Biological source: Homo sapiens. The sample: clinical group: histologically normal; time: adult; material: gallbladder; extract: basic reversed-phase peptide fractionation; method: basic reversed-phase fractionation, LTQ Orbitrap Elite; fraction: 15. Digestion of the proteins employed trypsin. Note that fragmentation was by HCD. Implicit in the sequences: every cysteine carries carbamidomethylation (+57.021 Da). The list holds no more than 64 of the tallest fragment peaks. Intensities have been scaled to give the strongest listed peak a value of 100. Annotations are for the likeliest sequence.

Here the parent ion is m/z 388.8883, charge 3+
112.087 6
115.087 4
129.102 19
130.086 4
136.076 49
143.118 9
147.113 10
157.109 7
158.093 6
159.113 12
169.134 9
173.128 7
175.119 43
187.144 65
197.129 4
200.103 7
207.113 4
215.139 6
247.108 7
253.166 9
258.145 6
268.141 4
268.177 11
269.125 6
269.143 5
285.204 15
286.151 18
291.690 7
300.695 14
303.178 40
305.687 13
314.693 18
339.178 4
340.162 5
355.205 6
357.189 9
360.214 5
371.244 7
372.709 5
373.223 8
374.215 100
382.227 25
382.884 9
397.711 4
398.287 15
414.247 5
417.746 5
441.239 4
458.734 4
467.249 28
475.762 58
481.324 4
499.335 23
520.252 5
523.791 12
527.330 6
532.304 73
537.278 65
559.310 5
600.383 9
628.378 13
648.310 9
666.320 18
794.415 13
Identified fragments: R-NH3 immonium 112.087 | Y immonium 136.076 | y1-H2O 157.109 | y1-NH3 158.093 | y1 175.119 | a2 187.144 | b2-H2O 197.129 | AQ internal 200.103 | b2 215.139 | KE internal 258.145 | y4++ 269.143 | RK internal 285.204 | y2-NH3 286.151 | y2 303.178 | b5-H2O++ 305.687 | b5++ 314.693 | y8+++ 355.205 | y3-NH3 357.189 | b3 371.244 | y3 374.215 | parent-H2O+++ 382.884 | y6++ 397.711 | IRK internal 398.287 | RKE internal 414.247 | y7-NH3++ 467.249 | y7++ 475.762 | b4-H2O 481.324 | b4 499.335 | y4-NH3 520.252 | y8-NH3++ 523.791 | IRKE internal 527.330 | y8++ 532.304 | y4 537.278 | a5 600.383 | b5 628.378 | y5-H2O 648.310 | y5 666.320 | y6 794.415
Likeliest peptide: TIRKEYAQR, probability 99%
Modifications: none; Calculated monoisotopic mass: 1163.6411 Da; Error: +1.7 ppm; Matched intensity: 79%; Backbone bonds with an ion: 8 of 8; Source protein: Integrin alpha-1 (ITGA1, P56199); Species: Homo sapiens; Order not shown by the fragments: none